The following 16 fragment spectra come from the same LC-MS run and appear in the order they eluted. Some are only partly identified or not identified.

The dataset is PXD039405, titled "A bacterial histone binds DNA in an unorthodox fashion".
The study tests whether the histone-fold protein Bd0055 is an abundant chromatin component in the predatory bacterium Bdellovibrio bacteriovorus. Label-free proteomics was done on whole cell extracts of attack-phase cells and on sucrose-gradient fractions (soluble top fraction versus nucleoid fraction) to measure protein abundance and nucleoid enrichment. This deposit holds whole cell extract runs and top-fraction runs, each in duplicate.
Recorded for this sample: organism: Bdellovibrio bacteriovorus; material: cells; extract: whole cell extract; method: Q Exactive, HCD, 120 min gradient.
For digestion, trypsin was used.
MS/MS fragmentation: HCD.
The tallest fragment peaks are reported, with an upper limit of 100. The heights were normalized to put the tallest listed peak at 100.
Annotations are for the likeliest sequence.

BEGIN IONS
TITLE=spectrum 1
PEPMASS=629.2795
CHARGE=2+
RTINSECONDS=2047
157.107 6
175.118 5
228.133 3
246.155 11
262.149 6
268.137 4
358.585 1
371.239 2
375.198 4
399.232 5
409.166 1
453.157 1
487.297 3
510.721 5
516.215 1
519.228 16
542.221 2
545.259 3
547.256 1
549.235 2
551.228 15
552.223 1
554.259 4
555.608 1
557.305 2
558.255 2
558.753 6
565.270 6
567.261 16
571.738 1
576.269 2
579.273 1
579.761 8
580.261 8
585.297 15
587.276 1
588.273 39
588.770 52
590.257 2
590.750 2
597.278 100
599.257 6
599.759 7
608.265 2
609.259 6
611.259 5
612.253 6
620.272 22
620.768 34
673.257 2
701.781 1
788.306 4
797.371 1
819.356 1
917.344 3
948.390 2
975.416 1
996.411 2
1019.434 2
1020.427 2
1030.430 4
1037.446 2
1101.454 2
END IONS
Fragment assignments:
175.118  y1
246.155  y2
375.198  y3
673.257  y5
1101.454  y9
551.228  y9++
399.232  b3
585.297  b5
542.221  b9++
157.107  y1-H2O
609.259  y5-CH4SO
1037.446  y9-CH4SO
519.228  y9-CH4SO++
819.356  b7-CH4SO
1019.434  b9-CH4SO
371.239  a3
557.305  a5
597.278  precursor-CH4SO++
620.272  precursor-H2O++
620.768  precursor-NH3++
Leading candidate: RIEADM(ox)EEAR and a sodium ion in place of a proton (+21.982 Da), position not fixed by the fragments - 0.90
Precursor neutral mass: 1256.544 Da

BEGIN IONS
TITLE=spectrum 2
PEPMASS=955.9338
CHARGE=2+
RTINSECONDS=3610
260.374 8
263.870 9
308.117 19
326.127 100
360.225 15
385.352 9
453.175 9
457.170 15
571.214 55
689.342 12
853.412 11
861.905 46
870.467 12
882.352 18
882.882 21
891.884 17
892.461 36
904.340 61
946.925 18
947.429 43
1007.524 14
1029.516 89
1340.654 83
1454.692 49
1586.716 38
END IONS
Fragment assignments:
360.225  y4
892.461  y10
1029.516  y11
1340.654  y14
1454.692  y15
861.905  y17++
326.127  b3
457.170  b4
571.214  b5
882.352  b8
882.882  b18++
308.117  b3-H2O
946.925  precursor-H2O++
947.429  precursor-NH3++
Leading candidate: GMHMNPVDHPLGGGEGVGK + a sodium ion in place of a proton (+21.982 Da) (site open) - 0.40
Precursor neutral mass: 1909.853 Da

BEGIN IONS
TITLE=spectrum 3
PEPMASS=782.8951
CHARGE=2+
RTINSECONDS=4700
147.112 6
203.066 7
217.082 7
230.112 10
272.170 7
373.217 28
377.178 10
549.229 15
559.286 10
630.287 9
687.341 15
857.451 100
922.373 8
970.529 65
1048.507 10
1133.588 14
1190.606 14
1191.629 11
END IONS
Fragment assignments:
272.170  y2
373.217  y3
559.286  y5
687.341  y6
857.451  y8
970.529  y9
1133.588  y10
1190.606  y11
217.082  internal DT
Leading candidate: ASTNGYIGIQADTPR selected as M+1 - 0.99
Backbone bonds with an ion: 8 of 14
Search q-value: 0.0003
Taxon: Bdellovibrio bacteriovorus
Precursor neutral mass: 1563.776 Da (M+1 peak)

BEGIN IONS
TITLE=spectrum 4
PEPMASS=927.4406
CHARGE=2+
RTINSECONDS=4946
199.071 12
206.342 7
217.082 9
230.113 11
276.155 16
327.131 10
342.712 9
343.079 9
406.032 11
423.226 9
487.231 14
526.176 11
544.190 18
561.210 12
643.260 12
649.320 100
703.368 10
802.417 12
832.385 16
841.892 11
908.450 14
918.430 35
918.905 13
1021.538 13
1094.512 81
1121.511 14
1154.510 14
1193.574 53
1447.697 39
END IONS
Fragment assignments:
276.155  y2
423.226  y3
649.320  y5
908.450  y7
1094.512  y9
1193.574  y10
561.210  b5
327.131  b3-H2O
544.190  b5-NH3
643.260  b6-NH3
918.430  precursor-NH3++
199.071  internal DT-H2O
217.082  internal DT
Leading candidate: QDTSEVVGEMKPEFEK selected as M+1 - 0.90
Backbone bonds with an ion: 7 of 15
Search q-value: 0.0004
Taxon: Bdellovibrio bacteriovorus
Precursor neutral mass: 1852.867 Da (M+1 peak)

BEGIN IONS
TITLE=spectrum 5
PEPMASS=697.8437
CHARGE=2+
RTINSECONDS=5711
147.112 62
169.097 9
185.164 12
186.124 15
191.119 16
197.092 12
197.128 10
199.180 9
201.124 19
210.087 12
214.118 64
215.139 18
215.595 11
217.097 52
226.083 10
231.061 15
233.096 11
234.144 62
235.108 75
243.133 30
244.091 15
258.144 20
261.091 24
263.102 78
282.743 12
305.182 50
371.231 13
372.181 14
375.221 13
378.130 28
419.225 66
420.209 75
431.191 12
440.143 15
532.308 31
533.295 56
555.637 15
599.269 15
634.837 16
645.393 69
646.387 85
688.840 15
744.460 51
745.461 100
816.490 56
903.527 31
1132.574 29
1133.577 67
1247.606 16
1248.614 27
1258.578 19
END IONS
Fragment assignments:
147.112  y1
234.144  y2
305.182  y3
420.209  y4
533.295  y5
646.387  y6
816.490  y8
903.527  y9
1132.574  y11
1247.606  y12
263.102  b2
378.130  b3
235.108  a2
688.840  precursor-H2O++
231.061  internal DD
258.144  internal SAV
371.231  internal SAVL
Leading candidate: FDDNSAVLIN(deam)ASK - 0.50; or FDDN(deam)SAVLINASK - 0.15
Precursor neutral mass: 1393.673 Da

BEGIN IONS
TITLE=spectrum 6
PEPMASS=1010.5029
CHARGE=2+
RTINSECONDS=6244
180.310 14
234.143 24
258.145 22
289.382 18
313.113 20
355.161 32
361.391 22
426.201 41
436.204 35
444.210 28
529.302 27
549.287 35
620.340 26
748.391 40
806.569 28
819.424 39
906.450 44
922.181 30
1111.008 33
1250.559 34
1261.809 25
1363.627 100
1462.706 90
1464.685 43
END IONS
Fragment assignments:
234.143  y2
436.204  y4
549.287  y5
748.391  y8
819.424  y9
906.450  y10
1363.627  y14
1462.706  y15
444.210  b5
426.201  b5-H2O
258.145  internal GSI
Leading candidate: IADGSIVNDDISAGAAISDSK selected as M+1 - 0.90
Backbone bonds with an ion: 9 of 20
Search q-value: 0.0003
Taxon: Bdellovibrio bacteriovorus
Precursor neutral mass: 2018.991 Da (M+1 peak)

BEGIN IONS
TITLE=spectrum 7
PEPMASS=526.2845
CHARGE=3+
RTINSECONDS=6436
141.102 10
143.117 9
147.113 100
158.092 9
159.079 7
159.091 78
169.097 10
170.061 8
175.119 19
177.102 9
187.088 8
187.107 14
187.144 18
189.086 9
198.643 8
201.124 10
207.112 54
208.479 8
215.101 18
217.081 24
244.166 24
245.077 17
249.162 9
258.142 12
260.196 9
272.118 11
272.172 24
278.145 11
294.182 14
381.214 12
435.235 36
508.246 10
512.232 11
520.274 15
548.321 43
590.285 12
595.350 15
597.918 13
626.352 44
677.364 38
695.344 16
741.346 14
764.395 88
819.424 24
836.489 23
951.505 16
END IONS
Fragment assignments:
175.119  y1
272.172  y2
435.235  y3
548.321  y4
677.364  y5
764.395  y6
258.142  b2
626.352  b6
158.092  y1-NH3
169.097  b3-H2O++
520.274  precursor-NH3+++
189.086  internal SE-CO
201.124  internal SL
217.081  internal SE
159.091  imm W
Leading candidate: KEPASLWSELYPR selected as M+1 - 0.90
Backbone bonds with an ion: 8 of 12
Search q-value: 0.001
Taxon: Bdellovibrio bacteriovorus
Precursor neutral mass: 1575.832 Da (M+1 peak)

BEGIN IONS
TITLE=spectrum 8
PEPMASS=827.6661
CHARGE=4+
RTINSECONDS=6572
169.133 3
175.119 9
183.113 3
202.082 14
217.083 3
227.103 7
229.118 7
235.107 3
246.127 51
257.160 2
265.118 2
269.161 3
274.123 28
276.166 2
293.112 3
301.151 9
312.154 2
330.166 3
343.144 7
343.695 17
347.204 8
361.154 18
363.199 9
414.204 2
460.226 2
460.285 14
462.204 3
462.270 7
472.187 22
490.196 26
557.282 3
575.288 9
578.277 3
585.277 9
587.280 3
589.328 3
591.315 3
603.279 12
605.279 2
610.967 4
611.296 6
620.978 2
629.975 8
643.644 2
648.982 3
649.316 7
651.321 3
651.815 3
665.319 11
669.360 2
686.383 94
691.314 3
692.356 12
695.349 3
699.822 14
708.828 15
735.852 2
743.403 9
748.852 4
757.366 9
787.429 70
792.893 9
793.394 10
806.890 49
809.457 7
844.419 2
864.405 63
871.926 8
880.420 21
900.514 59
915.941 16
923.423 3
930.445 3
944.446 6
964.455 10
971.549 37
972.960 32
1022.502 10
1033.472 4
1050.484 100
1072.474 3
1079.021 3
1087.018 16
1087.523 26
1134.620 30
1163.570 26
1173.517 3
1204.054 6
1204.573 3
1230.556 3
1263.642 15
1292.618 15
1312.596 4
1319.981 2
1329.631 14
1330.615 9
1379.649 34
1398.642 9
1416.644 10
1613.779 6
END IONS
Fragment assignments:
175.119  y1
276.166  y2
347.204  y3
460.285  y4
589.328  y5
686.383  y6
343.695  y6++
787.429  y7
900.514  y8
971.549  y9
1134.620  y10
1263.642  y11
202.082  b2
301.151  b3
1330.615  b12
1613.779  b15
611.296  b17+++
649.316  b19+++
1087.523  b21++
1204.573  b23++
669.360  y6-NH3
1292.618  y25-NH3++
1312.596  b12-H2O
748.852  b14-H2O++
871.926  b16-H2O++
964.455  b19-H2O++
Leading candidate: SNVYGK(cm)NHDTGVSPVFAGGVEYAITPEIATR - 0.30
Precursor neutral mass: 3306.635 Da

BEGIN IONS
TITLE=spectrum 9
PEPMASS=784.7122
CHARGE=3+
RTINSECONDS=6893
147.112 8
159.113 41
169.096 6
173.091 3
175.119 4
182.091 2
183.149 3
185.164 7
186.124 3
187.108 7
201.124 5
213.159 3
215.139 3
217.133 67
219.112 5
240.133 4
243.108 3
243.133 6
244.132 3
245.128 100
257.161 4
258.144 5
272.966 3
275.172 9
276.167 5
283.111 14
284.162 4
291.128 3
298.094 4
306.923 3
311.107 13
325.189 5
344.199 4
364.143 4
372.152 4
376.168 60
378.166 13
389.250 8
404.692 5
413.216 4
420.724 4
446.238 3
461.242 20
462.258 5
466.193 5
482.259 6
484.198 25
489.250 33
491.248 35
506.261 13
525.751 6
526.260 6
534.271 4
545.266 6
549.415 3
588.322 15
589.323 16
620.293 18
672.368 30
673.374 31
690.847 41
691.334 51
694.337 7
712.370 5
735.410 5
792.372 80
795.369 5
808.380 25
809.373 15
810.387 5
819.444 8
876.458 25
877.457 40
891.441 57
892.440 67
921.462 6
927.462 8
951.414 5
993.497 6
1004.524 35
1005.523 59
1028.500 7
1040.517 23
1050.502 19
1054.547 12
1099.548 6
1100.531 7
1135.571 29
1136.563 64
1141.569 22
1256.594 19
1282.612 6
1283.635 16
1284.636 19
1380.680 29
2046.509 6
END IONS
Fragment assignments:
147.112  y1
482.259  y4
712.370  y6
420.724  y7++
927.462  y8
1028.500  y9
1099.548  y10
298.094  b2
484.198  b4
291.128  b5++
694.337  b6
808.380  b7
404.692  b7++
921.462  b8
461.242  b8++
1050.502  b9
525.751  b9++
201.124  y2-NH3
466.193  b4-H2O
Leading candidate: HC(cam)SVPLNLEMAATSQMVTYAK selected as M+1 - 0.90
Backbone bonds with an ion: 14 of 20
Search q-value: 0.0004
Taxon: Bdellovibrio bacteriovorus
Precursor neutral mass: 2351.115 Da (M+1 peak)

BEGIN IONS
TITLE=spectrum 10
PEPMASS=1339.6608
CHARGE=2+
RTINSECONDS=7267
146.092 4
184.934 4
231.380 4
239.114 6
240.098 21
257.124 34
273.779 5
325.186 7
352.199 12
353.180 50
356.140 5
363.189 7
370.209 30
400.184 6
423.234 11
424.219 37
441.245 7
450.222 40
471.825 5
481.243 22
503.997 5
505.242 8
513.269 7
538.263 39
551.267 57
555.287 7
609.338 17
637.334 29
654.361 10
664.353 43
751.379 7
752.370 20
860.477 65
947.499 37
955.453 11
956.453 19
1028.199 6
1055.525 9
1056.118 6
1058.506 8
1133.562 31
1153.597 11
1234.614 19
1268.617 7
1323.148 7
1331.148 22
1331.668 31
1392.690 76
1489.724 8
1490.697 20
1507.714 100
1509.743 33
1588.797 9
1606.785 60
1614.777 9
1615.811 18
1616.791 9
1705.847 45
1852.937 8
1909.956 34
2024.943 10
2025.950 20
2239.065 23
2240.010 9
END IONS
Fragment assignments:
363.189  y3
450.222  y4
551.267  y5
664.353  y6
860.477  y8
947.499  y9
1133.562  y11
1234.614  y12
1392.690  y14
1507.714  y15
1606.785  y16
1705.847  y17
1852.937  y18
1909.956  y19
2024.943  y20
257.124  b2
370.209  b3
441.245  b4
555.287  b6
654.361  b7
1489.724  y15-H2O
1490.697  y15-NH3
1588.797  y16-H2O
239.114  b2-H2O
240.098  b2-NH3
352.199  b3-H2O
353.180  b3-NH3
423.234  b4-H2O
424.219  b4-NH3
481.243  b5-NH3
538.263  b6-NH3
637.334  b7-NH3
751.379  b8-H2O
752.370  b8-NH3
955.453  b10-H2O
956.453  b10-NH3
1055.525  b11-NH3
1153.597  b12-H2O
1268.617  b13-H2O
1331.148  precursor-NH3++
2025.950  y20 13C
Leading candidate: QQLAGGVDGFVVN(deam)GTTGESPVLTSSEK - 0.99
Precursor mass error: -0.5 ppm
Backbone bonds with an ion: 19 of 26
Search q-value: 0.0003
Taxon: Bdellovibrio bacteriovorus
Precursor neutral mass: 2677.307 Da

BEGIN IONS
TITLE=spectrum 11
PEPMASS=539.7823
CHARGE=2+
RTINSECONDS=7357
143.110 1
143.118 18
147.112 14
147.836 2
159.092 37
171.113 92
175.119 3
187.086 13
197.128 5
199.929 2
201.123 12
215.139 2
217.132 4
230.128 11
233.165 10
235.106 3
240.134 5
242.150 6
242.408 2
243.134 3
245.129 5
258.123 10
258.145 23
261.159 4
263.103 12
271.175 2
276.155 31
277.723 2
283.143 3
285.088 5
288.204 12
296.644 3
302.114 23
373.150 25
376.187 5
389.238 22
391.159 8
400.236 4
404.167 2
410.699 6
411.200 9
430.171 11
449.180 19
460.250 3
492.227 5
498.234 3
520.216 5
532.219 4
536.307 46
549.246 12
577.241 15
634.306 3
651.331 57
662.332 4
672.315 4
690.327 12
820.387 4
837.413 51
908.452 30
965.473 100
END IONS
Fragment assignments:
147.112  y1
276.155  y2
389.238  y3
536.307  y4
651.331  y5
837.413  y6
908.452  y7
965.473  y8
171.113  b2
242.150  b3
690.327  b6
258.145  y2-H2O
634.306  y5-NH3
820.387  y6-NH3
410.699  y6-NH3++
672.315  b6-H2O
143.118  a2
662.332  a6
215.139  internal IE-CO
230.128  internal AW-CO
233.165  internal FI-CO
235.106  internal DF-CO
243.134  internal IE
258.123  internal AW
261.159  internal FI
263.103  internal DF
302.114  internal WD
373.150  internal AWD
376.187  internal DFI
430.171  internal GAWD
449.180  internal WDF
520.216  internal AWDF
159.092  imm W
Leading candidate: LGAWDFIEK - 0.99
Precursor mass error: +0.5 ppm
Backbone bonds with an ion: 8 of 8
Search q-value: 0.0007
Precursor neutral mass: 1077.550 Da

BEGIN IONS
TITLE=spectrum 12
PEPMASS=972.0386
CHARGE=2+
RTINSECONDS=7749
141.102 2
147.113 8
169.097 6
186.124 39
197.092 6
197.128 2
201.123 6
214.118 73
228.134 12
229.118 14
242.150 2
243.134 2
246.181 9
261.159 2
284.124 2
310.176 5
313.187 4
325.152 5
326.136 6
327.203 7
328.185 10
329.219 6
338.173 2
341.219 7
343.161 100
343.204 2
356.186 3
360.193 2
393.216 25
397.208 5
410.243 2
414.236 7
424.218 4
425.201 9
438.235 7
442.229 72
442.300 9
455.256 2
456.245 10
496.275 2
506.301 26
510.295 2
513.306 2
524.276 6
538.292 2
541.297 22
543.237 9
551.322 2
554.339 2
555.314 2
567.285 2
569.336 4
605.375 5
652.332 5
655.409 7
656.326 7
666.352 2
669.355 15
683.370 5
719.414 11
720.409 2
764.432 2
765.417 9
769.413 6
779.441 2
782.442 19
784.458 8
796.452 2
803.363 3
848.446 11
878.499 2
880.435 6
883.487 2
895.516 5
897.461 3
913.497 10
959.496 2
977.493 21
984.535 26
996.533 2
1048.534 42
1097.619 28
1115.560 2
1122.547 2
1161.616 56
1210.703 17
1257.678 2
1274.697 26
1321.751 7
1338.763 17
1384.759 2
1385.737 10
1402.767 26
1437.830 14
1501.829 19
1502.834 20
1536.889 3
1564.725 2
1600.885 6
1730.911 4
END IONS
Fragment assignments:
147.113  y1
246.181  y2
393.216  y3
506.301  y4
719.414  y6
848.446  y7
977.493  y8
1048.534  y9
1161.616  y10
1274.697  y11
1402.767  y12
1501.829  y13
1600.885  y14
214.118  b2
343.161  b3
442.229  b4
541.297  b5
669.355  b6
782.442  b7
895.516  b8
329.219  y3-CH4SO
442.300  y4-CH4SO
655.409  y6-CH4SO
784.458  y7-CH4SO
913.497  y8-CH4SO
984.535  y9-CH4SO
1097.619  y10-CH4SO
1210.703  y11-CH4SO
1257.678  y11-NH3
1338.763  y12-CH4SO
1384.759  y12-H2O
1385.737  y12-NH3
1437.830  y13-CH4SO
1536.889  y14-CH4SO
197.092  b2-NH3
325.152  b3-H2O
326.136  b3-NH3
424.218  b4-H2O
425.201  b4-NH3
524.276  b5-NH3
652.332  b6-NH3
764.432  b7-H2O
765.417  b7-NH3
878.499  b8-NH3
186.124  a2
414.236  a4
513.306  a5
201.123  internal VE-CO
228.134  internal VQ
229.118  internal VE
242.150  internal QI
310.176  internal VEV-H2O
327.203  internal VVQ
328.185  internal VEV
341.219  internal VQI
360.193  internal VLM(ox)
456.245  internal EVVQ
1502.834  y13 13C
Leading candidate: NVEVVQIIAEENVLM(ox)VK - 0.90
Precursor mass error: +9.3 ppm
Backbone bonds with an ion: 14 of 16
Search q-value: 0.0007
Taxon: Bdellovibrio bacteriovorus
Precursor neutral mass: 1942.063 Da

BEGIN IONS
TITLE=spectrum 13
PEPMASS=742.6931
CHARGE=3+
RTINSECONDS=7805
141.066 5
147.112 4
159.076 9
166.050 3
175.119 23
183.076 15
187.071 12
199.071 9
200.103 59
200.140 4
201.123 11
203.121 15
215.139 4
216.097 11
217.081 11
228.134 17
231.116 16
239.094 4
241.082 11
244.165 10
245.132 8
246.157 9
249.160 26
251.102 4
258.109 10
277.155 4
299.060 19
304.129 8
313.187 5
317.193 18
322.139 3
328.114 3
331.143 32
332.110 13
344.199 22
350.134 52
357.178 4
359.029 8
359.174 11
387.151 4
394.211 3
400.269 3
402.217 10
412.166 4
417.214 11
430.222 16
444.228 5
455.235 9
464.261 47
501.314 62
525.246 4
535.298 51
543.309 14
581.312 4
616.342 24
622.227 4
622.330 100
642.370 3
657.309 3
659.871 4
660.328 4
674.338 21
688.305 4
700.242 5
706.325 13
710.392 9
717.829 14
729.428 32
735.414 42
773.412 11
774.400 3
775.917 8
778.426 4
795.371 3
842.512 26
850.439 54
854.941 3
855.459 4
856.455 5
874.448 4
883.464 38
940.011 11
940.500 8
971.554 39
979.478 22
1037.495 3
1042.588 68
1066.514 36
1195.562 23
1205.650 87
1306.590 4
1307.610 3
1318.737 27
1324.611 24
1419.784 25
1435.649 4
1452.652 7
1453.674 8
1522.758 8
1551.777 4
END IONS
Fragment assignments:
175.119  y1
246.157  y2
317.193  y3
464.261  y4
535.298  y5
622.330  y6
735.414  y7
850.439  y8
979.478  y9
1066.514  y10
1195.562  y11
1324.611  y12
1452.652  y13
200.103  b2
331.143  b3
674.338  b6
773.412  b7
417.214  y8-NH3++
525.246  y10-NH3++
1306.590  y12-H2O
1435.649  y13-NH3
717.829  y13-H2O++
183.076  b2-NH3
657.309  b6-NH3
883.464  b8-H2O
141.066  internal SA-H2O
159.076  internal SA
199.071  internal ES-H2O
200.140  internal VQ-CO
201.123  internal LS
203.121  internal MV-CO
217.081  internal ES
228.134  internal VQ
231.116  internal MV
245.132  internal LM
258.109  internal QE
332.110  internal SED
344.199  internal MVL
357.178  internal VQE
359.174  internal QMV
387.151  internal QEE
Leading candidate: AQMVLMVQEESEDLSAFAAR selected as M+1 - 0.98
Backbone bonds with an ion: 16 of 19
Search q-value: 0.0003
Taxon: Bdellovibrio bacteriovorus
Precursor neutral mass: 2225.057 Da (M+1 peak)

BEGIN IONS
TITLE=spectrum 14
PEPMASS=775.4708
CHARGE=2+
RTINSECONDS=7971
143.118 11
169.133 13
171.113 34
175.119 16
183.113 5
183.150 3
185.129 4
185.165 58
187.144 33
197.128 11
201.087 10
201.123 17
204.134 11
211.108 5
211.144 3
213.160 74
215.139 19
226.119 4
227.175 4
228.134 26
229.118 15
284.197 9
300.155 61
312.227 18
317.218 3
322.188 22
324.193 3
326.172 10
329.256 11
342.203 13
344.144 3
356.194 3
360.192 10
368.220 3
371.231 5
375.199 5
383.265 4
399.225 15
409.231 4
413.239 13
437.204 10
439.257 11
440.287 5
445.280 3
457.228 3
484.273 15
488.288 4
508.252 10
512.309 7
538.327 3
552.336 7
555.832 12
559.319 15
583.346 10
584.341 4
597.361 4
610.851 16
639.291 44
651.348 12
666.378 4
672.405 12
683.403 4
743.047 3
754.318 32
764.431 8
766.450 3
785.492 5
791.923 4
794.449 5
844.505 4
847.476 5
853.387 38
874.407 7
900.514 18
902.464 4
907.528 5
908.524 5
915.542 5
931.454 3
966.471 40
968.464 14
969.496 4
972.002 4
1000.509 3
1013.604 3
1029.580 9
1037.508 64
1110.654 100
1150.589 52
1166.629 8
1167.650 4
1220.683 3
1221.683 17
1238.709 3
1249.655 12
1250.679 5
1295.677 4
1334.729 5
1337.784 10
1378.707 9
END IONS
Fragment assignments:
204.134  y2
317.218  y3
445.280  y4
559.319  y5
672.405  y6
785.492  y7
900.514  y8
1013.604  y9
1110.654  y10
555.832  y10++
1238.709  y11
1337.784  y12
213.160  b2
312.227  b3
440.287  b4
1220.683  y11-H2O
1221.683  y11-NH3
610.851  y11-H2O++
185.165  a2
326.172  internal PLD
342.203  internal LDL
356.194  internal LNQ
439.257  internal PLDL
552.336  internal PLDLL
Leading candidate: VIVQPLDLLNQIGK - 0.99
Precursor mass error: +2.0 ppm
Backbone bonds with an ion: 11 of 13
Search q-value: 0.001
Taxon: Bdellovibrio bacteriovorus
Precursor neutral mass: 1548.927 Da

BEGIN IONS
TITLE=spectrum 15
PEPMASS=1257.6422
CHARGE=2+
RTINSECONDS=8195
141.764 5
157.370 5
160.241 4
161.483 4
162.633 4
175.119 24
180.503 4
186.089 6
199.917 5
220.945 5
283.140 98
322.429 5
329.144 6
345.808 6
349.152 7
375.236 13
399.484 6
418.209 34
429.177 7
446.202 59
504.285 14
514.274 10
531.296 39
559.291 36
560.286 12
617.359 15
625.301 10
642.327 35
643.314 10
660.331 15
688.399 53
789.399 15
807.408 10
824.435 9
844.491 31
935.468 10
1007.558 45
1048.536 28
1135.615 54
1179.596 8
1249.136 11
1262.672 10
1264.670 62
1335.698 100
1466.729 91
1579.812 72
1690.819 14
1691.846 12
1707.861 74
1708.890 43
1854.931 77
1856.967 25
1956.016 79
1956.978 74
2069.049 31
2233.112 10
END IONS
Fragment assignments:
175.119  y1
375.236  y3
504.285  y4
617.359  y5
688.399  y6
844.491  y8
1007.558  y9
1135.615  y10
1264.670  y11
1335.698  y12
1466.729  y13
1579.812  y14
1707.861  y15
1854.931  y16
1956.016  y17
2069.049  y18
283.140  b3
446.202  b4
559.291  b5
660.331  b6
807.408  b7
935.468  b8
1048.536  b9
1179.596  b10
1690.819  y15-NH3
429.177  b4-NH3
642.327  b6-H2O
643.314  b6-NH3
789.399  b7-H2O
418.209  a4
531.296  a5
1249.136  precursor-NH3++
186.089  internal GQ
329.144  internal AEQ
349.152  internal GQY
Leading candidate: PGQYLTFQLMAEQYGVAIETVR - 0.99
Precursor mass error: +2.9 ppm
Backbone bonds with an ion: 17 of 21
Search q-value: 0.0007
Precursor neutral mass: 2513.270 Da

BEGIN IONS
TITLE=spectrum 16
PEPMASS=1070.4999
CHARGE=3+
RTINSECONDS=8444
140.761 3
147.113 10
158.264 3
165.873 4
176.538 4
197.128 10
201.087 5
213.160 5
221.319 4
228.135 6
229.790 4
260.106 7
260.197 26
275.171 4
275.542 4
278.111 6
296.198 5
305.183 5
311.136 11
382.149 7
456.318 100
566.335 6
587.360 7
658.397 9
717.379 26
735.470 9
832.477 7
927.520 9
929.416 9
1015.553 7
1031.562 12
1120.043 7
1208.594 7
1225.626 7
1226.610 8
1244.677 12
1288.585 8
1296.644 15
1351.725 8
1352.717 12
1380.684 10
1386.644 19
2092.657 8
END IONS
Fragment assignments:
147.113  y1
260.197  y2
456.318  y4
587.360  y5
658.397  y6
1296.644  y11
201.087  b2
929.416  b8
1386.644  b12
311.136  b3-H2O
197.128  internal PV
213.160  internal VI
228.135  internal LN
260.106  internal QM
Leading candidate: EAQEETLQMLNVYSEFAEQYM(ox)AMPVIK selected as M+1 - 0.75; or EAQEETLQMLN(deam)VYSEFAEQYM(ox)AMPVIK - 0.15
Taxon: Bdellovibrio bacteriovorus
Precursor neutral mass: 3208.478 Da (M+1 peak)